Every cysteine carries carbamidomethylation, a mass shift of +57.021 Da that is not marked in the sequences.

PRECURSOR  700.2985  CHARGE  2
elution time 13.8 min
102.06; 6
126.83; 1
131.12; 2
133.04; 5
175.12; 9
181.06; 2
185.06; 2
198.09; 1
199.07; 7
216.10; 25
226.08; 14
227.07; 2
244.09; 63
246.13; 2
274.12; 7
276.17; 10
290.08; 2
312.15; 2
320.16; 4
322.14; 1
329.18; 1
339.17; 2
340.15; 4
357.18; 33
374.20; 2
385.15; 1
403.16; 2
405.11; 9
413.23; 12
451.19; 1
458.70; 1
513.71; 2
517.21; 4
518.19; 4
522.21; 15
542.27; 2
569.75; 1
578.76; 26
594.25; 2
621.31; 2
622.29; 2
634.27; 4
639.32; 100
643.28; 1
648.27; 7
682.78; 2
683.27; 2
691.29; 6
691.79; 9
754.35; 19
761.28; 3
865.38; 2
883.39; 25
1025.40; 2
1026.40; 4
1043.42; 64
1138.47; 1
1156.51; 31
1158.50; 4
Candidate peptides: {"NELCEDPEHTR": "confident"}
Modifications: only the fixed ones
Intensity explained: 93%
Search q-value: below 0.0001
Protein: ATP synthase subunit gamma (NEZAVI_LOCUS5392, A0A9P0EBC3)
Species: Nezara viridula
Fragment ions: E immonium at 102.06, C(cam) immonium at 133.04, y1 at 175.12, a2 at 216.10, b2-H2O at 226.08, b2-NH3 at 227.07, b2 at 244.09, internal LC-CO at 246.13, internal LC at 274.12, y2 at 276.17, internal CE at 290.08, y5^2 at 320.16, a3 at 329.18, b3-H2O at 339.17, b3-NH3 at 340.15, b3 at 357.18, internal ELC-H2O at 385.15, internal ELC at 403.16, internal CED at 405.11, y3 at 413.23, y8-NH3^2 at 513.71, b4 at 517.21, internal LCED at 518.19, y8^2 at 522.21, y4 at 542.27, y9-H2O^2 at 569.75, y9^2 at 578.76, y5-H2O at 621.31, y5-NH3 at 622.29, y10-H2O^2 at 634.27, y5 at 639.32, y10^2 at 643.28, prec-H2O^2 at 691.29, prec-NH3^2 at 691.79, y6 at 754.35, b6 at 761.28, y7-H2O at 865.38, y7 at 883.39, y8-H2O at 1025.40, y8-NH3 at 1026.40, y8 at 1043.42, y9 at 1156.51

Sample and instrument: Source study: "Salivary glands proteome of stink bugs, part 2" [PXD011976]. The analysed material came from Nezara viridula. The sample: material: salivary glands; sex and stage: mature female; extract: soluble protein extract, trypsin digest. The peptides result from digestion with trypsin. Data were collected on Q Exactive Plus.